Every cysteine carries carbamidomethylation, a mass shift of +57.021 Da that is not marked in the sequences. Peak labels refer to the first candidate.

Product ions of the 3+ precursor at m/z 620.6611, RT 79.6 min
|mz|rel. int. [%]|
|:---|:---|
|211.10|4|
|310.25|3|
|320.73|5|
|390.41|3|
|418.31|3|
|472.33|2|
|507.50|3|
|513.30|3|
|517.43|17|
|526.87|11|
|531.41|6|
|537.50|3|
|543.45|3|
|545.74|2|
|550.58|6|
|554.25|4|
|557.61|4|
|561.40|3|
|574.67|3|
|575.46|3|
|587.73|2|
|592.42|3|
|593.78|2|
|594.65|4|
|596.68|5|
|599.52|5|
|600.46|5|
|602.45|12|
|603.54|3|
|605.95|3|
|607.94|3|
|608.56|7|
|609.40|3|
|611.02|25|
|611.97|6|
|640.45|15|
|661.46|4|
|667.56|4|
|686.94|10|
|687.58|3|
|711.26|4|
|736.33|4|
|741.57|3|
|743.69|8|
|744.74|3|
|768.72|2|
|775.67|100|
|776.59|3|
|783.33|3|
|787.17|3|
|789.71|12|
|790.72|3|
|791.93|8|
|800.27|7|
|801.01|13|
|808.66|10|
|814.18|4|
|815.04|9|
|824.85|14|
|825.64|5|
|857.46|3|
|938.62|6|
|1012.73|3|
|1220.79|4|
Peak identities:
- 543.45: y5+
- 640.45: y6+ +P
- 711.26: y7+ +A
- 526.87: y10++ +PDE
- 600.46: y11++ +F
- 741.57: y14++ +PAN
- 824.85: y15++ +R[Label:13C(6)15N(4)]
- 661.46: b6+
- 808.66: b7+ +F
- 575.46: b10++ +PDE
- 1220.79: b11+ +A
- 611.02: b11++
Likeliest peptide: LVR[Label:13C(6)15N(4)]PANFPDEAPGIGMR[Label:13C(6)15N(4)]
Match probability: 99%
Mods: a heavy SILAC label on R3 and a heavy SILAC label on R17 | Calculated monoisotopic mass: 1858.9627 Da | Precursor mass error: -0.6 ppm | Matched intensity: 22% | Bonds covered: 7 of 16 | Organism: Staphylococcus aureus | Precursor neutral mass: 1858.961 Da

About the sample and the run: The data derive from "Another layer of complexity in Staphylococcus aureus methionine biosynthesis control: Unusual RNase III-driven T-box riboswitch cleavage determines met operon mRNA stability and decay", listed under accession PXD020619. Taxonomy: Staphylococcus aureus subsp. aureus str. Newman. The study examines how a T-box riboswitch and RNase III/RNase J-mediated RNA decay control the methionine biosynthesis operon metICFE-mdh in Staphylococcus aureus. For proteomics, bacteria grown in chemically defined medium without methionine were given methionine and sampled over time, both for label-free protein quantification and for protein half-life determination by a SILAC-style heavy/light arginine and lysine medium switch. Digestion was done with trypsin. Note that fragmentation was by CID. Expect fragment mass errors of up to 0.5 m/z.